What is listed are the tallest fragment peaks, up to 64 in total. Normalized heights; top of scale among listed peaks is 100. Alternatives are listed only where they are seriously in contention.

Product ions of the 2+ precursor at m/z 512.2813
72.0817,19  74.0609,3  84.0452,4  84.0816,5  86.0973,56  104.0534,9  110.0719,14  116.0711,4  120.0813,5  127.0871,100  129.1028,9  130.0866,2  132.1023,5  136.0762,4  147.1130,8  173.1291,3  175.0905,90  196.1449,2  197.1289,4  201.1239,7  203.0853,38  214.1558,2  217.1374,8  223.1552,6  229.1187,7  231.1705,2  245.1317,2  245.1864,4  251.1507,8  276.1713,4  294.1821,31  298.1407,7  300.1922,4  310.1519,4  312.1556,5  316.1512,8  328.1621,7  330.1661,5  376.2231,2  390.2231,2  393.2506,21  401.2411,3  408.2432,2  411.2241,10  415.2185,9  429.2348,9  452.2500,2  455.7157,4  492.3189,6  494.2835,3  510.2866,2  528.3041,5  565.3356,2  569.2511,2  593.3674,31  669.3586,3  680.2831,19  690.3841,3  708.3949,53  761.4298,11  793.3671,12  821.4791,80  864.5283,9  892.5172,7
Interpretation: AMLDTVVFK (secure)
Modified residues: none
Calculated monoisotopic mass: 1022.5471 Da
Explained intensity: 67%
Backbone bonds with an ion: 7 of 8
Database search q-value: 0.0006
Species: Homo sapiens
Order taken from the database: A1-M2
Assigned peaks: 175.0905 is a2 | 821.4791 is y7 | 86.0973 is imm(L/I) | 708.3949 is y6 | 203.0853 is b2 | 294.1821 is y2 | 593.3674 is y5 | 393.2506 is y3 | 72.0817 is imm(V) | 415.2185 is internal DTVV | 429.2348 is internal LDTV | 129.1028 is y1-H2O | 104.0534 is imm(M) | 147.1130 is y1 | 217.1374 is internal ML-CO | 316.1512 is internal DTV | 201.1239 is internal TV | 298.1407 is internal DTV-H2O | 229.1187 is internal LD | 492.3189 is y4 | 84.0816 is imm(K-NH3) | 120.0813 is imm(F) | 330.1661 is internal LDT | 312.1556 is internal LDT-H2O | 300.1922 is internal TVV | 276.1713 is y2-H2O | 173.1291 is internal TV-CO | 74.0609 is imm(T) | 690.3841 is y6-H2O | 245.1317 is internal ML | 376.2231 is y3-NH3 | 130.0866 is y1-NH3

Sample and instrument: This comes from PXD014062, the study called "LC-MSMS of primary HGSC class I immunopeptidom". This sample is of Homo sapiens origin. Sample details: material: ovarian tumor tissue; clinical group: high-grade serous ovarian carcinoma; extract: MHC class I immunoprecipitated peptides (W6/32). The experiment did not involve protease digestion of the sample. Measurements were performed with Q Exactive HF as the instrument.